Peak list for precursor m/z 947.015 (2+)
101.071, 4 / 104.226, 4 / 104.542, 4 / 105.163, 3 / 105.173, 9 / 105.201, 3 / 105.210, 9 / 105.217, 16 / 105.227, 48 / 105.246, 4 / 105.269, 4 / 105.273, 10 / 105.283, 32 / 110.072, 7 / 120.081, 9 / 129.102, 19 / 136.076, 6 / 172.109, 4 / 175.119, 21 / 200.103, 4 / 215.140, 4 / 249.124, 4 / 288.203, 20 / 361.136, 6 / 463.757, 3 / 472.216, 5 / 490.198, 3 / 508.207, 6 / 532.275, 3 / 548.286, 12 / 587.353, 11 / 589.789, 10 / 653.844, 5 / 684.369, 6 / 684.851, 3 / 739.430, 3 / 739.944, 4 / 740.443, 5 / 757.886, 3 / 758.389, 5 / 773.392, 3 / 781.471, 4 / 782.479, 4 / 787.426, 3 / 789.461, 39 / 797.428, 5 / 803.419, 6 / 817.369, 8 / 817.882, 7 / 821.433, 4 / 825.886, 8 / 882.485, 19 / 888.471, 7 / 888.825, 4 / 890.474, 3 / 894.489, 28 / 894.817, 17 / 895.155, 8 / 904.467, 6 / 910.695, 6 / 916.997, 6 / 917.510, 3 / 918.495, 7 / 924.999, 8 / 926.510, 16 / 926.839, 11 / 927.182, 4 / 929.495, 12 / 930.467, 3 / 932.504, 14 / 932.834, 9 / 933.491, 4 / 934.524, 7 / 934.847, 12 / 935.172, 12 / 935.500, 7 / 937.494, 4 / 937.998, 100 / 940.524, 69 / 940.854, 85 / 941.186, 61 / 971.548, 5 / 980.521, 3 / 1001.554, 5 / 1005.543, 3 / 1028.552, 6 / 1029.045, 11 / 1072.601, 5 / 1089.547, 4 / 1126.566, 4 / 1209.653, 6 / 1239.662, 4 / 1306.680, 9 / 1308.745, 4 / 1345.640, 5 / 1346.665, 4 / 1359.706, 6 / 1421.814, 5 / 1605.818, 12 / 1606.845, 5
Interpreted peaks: 110.072 imm(H) | 175.119 y1 | 288.203 y2 | 472.216 b4 | 587.353 y5 | 653.844 b12^2+ | 684.369 b6 | 787.426 y7 | 789.461 y14^2+ | 803.419 b15^2+ | 821.433 b7 | 882.485 y16^2+ | 888.471 y8 | 937.998 p-H2O^2+ | 1001.554 y9 | 1005.543 b9 | 1072.601 y10 | 1209.653 y11 | 1306.680 b12 | 1308.745 y12 | 1421.814 y13 | 1605.818 b15
Putative IDs: {"EADRIVHALTAELGELR": "99%"}
Theoretical neutral mass: 1892.0116 Da
Explained intensity: 28%
Bond coverage: 12 of 16
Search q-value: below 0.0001
Taxon: Akkermansia muciniphila

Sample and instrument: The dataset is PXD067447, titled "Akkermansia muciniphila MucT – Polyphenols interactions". Organism: Akkermansia muciniphila ATCC BAA-835. Sample details: strain: MucT (ATCC BAA-835); material: cells; medium: basal medium; treatment: vehicle control; time: 12 h. Cleavage enzyme: trypsin. Acquisition details: instrument Orbitrap Exploris 480, fragmentation HCD.